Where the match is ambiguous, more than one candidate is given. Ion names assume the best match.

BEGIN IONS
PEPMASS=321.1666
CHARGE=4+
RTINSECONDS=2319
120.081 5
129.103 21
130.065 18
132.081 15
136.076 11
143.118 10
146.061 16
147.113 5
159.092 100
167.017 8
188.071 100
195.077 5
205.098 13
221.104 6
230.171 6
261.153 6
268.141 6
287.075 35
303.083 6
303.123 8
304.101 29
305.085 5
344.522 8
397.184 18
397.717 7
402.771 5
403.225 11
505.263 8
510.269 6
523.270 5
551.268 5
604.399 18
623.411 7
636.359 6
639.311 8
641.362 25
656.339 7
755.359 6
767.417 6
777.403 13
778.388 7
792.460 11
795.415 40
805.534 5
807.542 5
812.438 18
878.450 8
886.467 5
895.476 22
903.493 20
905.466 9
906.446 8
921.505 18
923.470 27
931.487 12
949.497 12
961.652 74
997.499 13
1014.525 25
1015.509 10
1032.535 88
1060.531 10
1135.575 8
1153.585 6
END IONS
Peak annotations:
| m/z | ion |
|---|---|
| 205.098 | y1+ |
| 755.359 | y5+ |
| 1153.585 | y8+ |
| 656.339 | b5+ |
| 812.438 | b6+ |
| 1135.575 | y8-H2O+ |
| 397.184 | b3-NH3+ |
| 510.269 | b4-NH3+ |
| 639.311 | b5-NH3+ |
| 795.415 | b6-NH3+ |
| 397.717 | b6-H2O++ |
| 923.470 | b7-NH3+ |
| 1060.531 | b8-NH3+ |
| 551.268 | ERQH internal |
| 159.092 | imm. W |
Possible sequences:
1) QERLERQHW (0.99)
Modified residues: none
Elemental formula: C55H84N20O16
Calculated monoisotopic mass: 1280.6374 Da
Explained intensity: 26%
Backbone bonds with an ion: 5 of 8
Species: Homo sapiens
Measured neutral mass: 1280.637 Da
Order not fixed by the main ion series: E2-L4, Q7-H8

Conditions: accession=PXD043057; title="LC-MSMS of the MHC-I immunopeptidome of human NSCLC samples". Species: Homo sapiens. These peptides were analyzed without prior protease digestion. Instrument of acquisition: orbitrap.